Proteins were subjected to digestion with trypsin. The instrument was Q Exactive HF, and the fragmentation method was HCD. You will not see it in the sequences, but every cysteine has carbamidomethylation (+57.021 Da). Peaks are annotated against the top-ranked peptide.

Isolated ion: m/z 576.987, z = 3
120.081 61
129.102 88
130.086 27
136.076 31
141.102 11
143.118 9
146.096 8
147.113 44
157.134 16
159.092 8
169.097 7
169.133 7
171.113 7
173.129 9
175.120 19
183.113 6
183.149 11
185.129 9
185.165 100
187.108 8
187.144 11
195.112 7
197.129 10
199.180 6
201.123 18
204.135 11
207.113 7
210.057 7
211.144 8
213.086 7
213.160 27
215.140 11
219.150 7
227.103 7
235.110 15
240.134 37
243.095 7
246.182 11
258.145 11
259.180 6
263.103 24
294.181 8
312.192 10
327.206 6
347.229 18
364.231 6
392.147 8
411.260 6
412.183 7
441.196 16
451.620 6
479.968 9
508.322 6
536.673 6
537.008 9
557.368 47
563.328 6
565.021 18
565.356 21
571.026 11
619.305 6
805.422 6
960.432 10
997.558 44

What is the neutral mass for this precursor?
1727.939 Da, where the mass equals 3 times (m/z − 1.00728).

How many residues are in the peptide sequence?
Residue count: 15.

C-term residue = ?
Lysine (K)

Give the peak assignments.
m/z 147.113: y1 +K
m/z 246.182: y2 +V
m/z 347.229: y3 +T
m/z 557.368: y5 +PI
m/z 997.558: y9
m/z 563.328: y10++ +K
m/z 213.160: b2 +LV
m/z 129.102: y1-H2O
m/z 130.086: y1-NH3
m/z 185.165: a2
m/z 294.181: int. PIT-H2O
m/z 312.192: int. PIT
m/z 392.147: int. FDE
m/z 411.260: int. PITV
m/z 441.196: int. PDLD
m/z 120.081: Imm-F

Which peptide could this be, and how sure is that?
1) LVFDEKPDLDPITVK	0.99

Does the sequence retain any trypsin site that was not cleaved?
Zero.

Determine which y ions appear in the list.
y1, y2, y3, y5, y9 and y10.